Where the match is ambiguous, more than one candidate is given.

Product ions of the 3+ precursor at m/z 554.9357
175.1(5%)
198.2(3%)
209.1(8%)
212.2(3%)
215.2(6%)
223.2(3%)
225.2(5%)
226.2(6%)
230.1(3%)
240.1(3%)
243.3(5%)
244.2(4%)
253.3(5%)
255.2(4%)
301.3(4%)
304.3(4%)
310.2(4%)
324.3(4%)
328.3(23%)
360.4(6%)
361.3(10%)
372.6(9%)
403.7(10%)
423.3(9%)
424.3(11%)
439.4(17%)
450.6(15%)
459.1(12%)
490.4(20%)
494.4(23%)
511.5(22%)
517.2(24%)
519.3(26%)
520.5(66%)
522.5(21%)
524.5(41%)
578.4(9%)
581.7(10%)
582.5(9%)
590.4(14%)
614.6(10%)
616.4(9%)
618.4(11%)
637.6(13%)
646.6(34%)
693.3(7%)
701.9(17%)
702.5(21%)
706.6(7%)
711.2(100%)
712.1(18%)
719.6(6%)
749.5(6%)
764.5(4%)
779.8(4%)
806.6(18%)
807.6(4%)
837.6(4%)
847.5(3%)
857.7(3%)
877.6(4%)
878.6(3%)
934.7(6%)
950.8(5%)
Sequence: NKEEDLQSTKEE(cam)R (about even, 45%); or NKEEDLQSTKE(cam)ER (less likely, 30%)
Measured neutral mass: 1661.785 Da
Peak identities, assuming the first: 175.1 [y1 +R] | 361.3 [y2 +E(cam)] | 490.4 [y3 +E] | 618.4 [y4 +K] | 719.6 [y5 +T] | 360.4 [y5²⁺] | 806.6 [y6 +S] | 403.7 [y6²⁺] | 934.7 [y7 +Q] | 524.5 [y8²⁺ +L] | 646.6 [y10²⁺ +ED] | 711.2 [y11²⁺ +E] | 517.2 [y12³⁺ +K] | 243.3 [b2 +NK] | 616.4 [b5 +EED] | 857.7 [b7 +LQ] | 637.6 [y10-H2O²⁺] | 225.2 [b2-H2O] | 226.2 [b2-NH3] | 578.4 [b10-H2O²⁺] | 215.2 [a2] | 807.6 [y6 13C]

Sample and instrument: Sample species: Homo sapiens. Sample conditions: strain: MDA-MB-231; material: cells; extract: avidin pulldown of biotinylated proteins. The peptides result from digestion with trypsin. Instrument: LTQ Orbitrap Velos. The fragment scans are low resolution (about ±0.5 m/z).